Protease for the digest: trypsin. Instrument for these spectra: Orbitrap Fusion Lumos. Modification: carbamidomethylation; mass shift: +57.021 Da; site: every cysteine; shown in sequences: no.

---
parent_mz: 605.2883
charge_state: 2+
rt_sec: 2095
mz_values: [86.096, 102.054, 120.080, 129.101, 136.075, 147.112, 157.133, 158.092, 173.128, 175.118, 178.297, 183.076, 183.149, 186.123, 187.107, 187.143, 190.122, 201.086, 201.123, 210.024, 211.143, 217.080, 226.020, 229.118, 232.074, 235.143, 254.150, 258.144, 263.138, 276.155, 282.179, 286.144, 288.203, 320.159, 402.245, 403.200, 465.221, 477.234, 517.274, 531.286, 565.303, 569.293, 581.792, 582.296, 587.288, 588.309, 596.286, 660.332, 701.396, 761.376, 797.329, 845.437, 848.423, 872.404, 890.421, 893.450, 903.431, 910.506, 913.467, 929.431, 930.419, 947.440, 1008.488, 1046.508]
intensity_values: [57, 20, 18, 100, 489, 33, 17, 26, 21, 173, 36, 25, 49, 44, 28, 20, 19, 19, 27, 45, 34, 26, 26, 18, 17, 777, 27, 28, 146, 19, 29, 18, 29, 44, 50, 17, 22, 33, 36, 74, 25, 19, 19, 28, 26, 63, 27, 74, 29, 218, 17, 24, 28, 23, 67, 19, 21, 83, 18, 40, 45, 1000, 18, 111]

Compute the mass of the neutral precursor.
That works out to 1208.562 Da: (m/z − 1.00728) × 2.

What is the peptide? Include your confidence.
YVGETEENLR - confident

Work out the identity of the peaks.
m/z 86.096: imm. L/I
m/z 102.054: imm. E
m/z 136.075: imm. Y
m/z 158.092: y1-NH3
m/z 175.118: y1
m/z 235.143: a2
m/z 263.138: b2
m/z 288.203: y2
m/z 320.159: b3
m/z 402.245: y3
m/z 465.221: y8-H2O++
m/z 531.286: y4
m/z 596.286: prec-H2O++
m/z 660.332: y5
m/z 761.376: y6
m/z 872.404: y7-H2O
m/z 890.421: y7
m/z 929.431: y8-H2O
m/z 930.419: y8-NH3
m/z 947.440: y8
m/z 1046.508: y9

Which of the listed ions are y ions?
y1, y2, y3, y4, y5, y6, y7, y8 and y9.

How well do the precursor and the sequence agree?
m/z (calc) = 605.2909; error = -4.4 ppm.